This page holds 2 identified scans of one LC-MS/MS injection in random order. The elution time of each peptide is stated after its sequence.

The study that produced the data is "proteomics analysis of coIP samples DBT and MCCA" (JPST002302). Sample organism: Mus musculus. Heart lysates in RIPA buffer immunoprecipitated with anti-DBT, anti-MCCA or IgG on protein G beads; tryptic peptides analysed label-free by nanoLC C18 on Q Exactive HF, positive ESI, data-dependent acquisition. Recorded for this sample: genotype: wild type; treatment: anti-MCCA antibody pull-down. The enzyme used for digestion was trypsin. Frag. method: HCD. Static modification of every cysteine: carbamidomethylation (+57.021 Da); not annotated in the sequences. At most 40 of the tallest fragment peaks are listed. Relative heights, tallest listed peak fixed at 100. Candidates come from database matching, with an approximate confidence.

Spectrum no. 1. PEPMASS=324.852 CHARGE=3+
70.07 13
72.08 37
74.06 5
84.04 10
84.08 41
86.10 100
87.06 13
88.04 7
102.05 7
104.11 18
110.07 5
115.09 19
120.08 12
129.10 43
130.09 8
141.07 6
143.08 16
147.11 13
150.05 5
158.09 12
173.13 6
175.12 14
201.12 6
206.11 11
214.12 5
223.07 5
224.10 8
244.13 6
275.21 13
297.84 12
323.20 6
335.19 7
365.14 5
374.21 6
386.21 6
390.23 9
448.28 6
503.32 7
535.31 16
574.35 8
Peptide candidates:
#1 NAAAAALDKK	0.99
Peak identities: [(74.06, "y1^2"), (84.08, "K-NH3 immonium"), (86.10, "L/I immonium"), (87.06, "a1"), (88.04, "D immonium"), (129.10, "y1-H2O"), (130.09, "y1-NH3"), (147.11, "y1"), (158.09, "a2"), (214.12, "int(AAA)"), (275.21, "y2"), (323.20, "y6^2"), (390.23, "y3"), (503.32, "y4"), (574.35, "y5")]
Recorded at 7.1 min

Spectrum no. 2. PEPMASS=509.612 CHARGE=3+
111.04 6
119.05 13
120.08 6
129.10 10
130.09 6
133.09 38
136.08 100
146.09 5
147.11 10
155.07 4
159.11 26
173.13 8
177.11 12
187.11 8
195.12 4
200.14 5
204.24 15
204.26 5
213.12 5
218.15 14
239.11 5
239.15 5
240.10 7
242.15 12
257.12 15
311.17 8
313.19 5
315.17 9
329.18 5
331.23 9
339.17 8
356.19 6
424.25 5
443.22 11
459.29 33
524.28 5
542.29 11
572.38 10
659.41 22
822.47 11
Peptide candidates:
#1 SVQQVYYSIGALAK	0.99
Peak identities: [(129.10, "y1-H2O"), (130.09, "y1-NH3"), (136.08, "Y immonium"), (147.11, "y1"), (159.11, "a2"), (187.11, "b2"), (200.14, "y2-H2O"), (218.15, "y2"), (242.15, "int(IGA)"), (257.12, "int(QQ)"), (313.19, "int(GALA)"), (315.17, "b3"), (329.18, "int(SIGA)"), (331.23, "y3"), (356.19, "int(VQQ)"), (443.22, "b4"), (459.29, "y5"), (524.28, "b5-H2O"), (542.29, "b5"), (572.38, "y6"), (659.41, "y7"), (822.47, "y8")]
Recorded at 28.3 min